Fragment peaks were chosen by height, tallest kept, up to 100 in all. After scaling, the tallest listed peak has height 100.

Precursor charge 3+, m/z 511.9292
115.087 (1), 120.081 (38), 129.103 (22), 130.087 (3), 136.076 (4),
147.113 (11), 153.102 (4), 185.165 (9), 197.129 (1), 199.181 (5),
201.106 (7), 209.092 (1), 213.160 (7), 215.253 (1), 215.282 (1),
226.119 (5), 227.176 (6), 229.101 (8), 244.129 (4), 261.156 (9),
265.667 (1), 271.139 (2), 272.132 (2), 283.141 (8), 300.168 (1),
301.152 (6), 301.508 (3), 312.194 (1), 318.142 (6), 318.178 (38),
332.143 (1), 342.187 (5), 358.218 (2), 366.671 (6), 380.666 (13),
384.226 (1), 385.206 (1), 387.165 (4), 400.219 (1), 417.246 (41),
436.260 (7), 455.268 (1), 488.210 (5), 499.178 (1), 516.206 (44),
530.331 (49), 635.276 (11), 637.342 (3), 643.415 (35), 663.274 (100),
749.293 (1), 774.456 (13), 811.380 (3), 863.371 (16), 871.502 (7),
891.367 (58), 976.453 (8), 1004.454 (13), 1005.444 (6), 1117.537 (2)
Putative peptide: DRDEFPMILVGNK (99%)
Calculated monoisotopic mass: 1532.7657 Da
Explained intensity: 92%
Bonds covered: 11 of 12
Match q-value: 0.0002
Precursor neutral mass: 1532.766 Da
Order not shown by the fragments: D1-R2
Identified fragments: {"immonium F": 120.081, "y1-H2O": 129.103, "y1-NH3": 130.087, "y1": 147.113, "internal LV-CO": 185.165, "internal IL-CO": 199.181, "internal PM-CO": 201.106, "internal LV": 213.160, "internal IL": 227.176, "internal PM": 229.101, "y2-NH3": 244.129, "y2": 261.156, "y5^2": 265.667, "internal VGN": 271.139, "b2": 272.132, "y3-H2O": 300.168, "y3-NH3": 301.152, "y3": 318.178, "b5^2": 332.143, "internal PMI": 342.187, "internal MIL": 358.218, "b6^2": 380.666, "internal LVGN": 384.226, "b3": 387.165, "y4-NH3": 400.219, "y4": 417.246, "y8^2": 436.260, "internal PMIL": 455.268, "a4": 488.210, "b4-NH3": 499.178, "b4": 516.206, "y5": 530.331, "a5": 635.276, "y6": 643.415, "b5": 663.274, "y7": 774.456, "a7": 863.371, "y8": 871.502, "b7": 891.367, "a8": 976.453, "b8": 1004.454, "b9": 1117.537}

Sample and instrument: Automated in-StageTip (PreOmics iST) lysis, reduction and alkylation at 95 °C, trypsin/LysC digestion; eukaryotic peptides fractionated into 8 high-pH reversed-phase fractions; nanoLC on uPAC micropillar columns, label-free DDA on Q Exactive HF-X. Sample conditions: organism: Gallus gallus; fraction: high-pH fraction 7. Proteins were proteolysed with trypsin. These are HCD spectra.